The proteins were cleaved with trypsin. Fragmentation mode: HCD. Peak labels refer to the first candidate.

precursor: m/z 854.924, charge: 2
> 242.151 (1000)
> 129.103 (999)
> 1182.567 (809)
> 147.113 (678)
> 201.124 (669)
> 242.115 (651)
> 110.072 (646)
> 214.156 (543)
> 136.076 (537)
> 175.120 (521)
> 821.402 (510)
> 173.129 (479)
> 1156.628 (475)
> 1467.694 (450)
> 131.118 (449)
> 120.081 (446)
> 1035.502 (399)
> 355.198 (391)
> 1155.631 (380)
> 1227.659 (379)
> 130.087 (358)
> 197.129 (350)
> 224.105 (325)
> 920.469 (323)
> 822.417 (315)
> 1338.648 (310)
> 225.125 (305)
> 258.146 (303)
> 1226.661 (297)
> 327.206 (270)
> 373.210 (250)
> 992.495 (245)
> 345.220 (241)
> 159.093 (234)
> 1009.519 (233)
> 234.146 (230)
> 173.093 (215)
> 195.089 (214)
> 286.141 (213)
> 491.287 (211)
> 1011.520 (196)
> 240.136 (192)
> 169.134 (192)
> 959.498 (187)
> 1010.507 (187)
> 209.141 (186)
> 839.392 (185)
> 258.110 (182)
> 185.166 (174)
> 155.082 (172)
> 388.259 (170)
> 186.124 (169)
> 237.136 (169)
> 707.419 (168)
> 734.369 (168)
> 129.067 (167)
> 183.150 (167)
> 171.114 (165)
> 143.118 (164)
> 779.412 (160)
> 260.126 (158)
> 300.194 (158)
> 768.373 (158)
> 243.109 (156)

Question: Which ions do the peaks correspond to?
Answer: b2+ 242.151, y1-H2O+ 129.103, y11+ 1182.567, y1+ 147.113, a2+ 214.156, y8+ 821.402, y14+ 1467.694, immonium F 120.081, y10+ 1035.502, y1-NH3+ 130.087, y9+ 920.469, y13+ 1338.648, b2-NH3+ 225.125, int. SGI 258.146, int. EGV 286.141, y5+ 491.287, int. SGI-H2O 240.136, y7+ 734.369, y3-NH3+ 300.194

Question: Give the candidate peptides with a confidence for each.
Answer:
1. IQEGVFDVSNESSGIK	almost certain

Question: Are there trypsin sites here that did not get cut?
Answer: Zero missed sites.